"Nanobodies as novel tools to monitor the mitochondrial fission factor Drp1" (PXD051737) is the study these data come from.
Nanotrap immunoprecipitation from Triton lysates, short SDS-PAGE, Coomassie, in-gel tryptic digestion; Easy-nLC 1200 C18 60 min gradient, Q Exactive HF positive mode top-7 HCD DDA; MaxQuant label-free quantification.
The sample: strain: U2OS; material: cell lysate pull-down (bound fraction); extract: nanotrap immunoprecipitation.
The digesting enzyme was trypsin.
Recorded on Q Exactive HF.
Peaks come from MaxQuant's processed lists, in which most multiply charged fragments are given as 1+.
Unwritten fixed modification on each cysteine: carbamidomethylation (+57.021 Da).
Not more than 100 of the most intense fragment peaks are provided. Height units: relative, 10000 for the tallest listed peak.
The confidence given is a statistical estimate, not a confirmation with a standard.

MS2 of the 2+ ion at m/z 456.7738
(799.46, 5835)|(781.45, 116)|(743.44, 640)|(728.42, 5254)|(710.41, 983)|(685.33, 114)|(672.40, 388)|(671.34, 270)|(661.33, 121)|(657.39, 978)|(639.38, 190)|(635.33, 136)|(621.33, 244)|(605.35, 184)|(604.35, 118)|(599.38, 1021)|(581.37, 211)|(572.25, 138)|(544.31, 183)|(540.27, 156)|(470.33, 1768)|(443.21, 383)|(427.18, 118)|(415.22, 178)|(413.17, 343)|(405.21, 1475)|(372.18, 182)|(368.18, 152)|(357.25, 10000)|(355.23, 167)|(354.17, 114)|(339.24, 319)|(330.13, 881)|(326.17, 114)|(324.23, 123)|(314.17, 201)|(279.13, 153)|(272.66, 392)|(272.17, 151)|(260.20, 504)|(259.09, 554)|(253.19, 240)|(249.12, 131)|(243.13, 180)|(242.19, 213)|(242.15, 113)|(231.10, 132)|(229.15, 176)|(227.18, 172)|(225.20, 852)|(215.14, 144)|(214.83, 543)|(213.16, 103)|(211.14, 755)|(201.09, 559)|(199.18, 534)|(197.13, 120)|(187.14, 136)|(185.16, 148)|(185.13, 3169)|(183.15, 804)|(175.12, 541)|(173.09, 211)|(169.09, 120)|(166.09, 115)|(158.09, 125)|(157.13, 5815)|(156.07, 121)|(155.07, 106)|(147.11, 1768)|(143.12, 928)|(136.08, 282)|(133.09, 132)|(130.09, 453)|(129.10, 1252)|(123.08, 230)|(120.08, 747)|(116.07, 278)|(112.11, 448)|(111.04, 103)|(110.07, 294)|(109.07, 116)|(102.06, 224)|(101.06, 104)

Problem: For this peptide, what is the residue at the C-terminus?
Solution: K, lysine.

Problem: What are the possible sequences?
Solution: LAEEIPLK 0.99

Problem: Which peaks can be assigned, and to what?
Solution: y3 = 357.25, y7 = 799.46, a2 = 157.13, y6 = 728.42, b2 = 185.13, y1 = 147.11, y4 = 470.33, y1-H2O = 129.10, y5 = 599.38, y6-H2O = 710.41, int. AEE = 330.13, int. IP-CO = 183.15, int. IP = 211.14, int. AE = 201.09, int. EE = 259.09, y2 = 260.20, y1-NH3 = 130.09, b4 = 443.21, y3-H2O = 339.24, imm E = 102.06, y2-H2O = 242.19, int. AE-CO = 173.09, y5-H2O = 581.37, b3 = 314.17, int. EEI = 372.18, int. EI = 243.13, a4 = 415.22, int. EI-CO = 215.14, int. EE-CO = 231.10, int. IPL = 324.23, y7-H2O = 781.45, int. EEI-H2O = 354.17

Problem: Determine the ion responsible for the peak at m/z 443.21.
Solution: m/z 443.21 = b4; the first 4 residues (LAEE), charge 1+.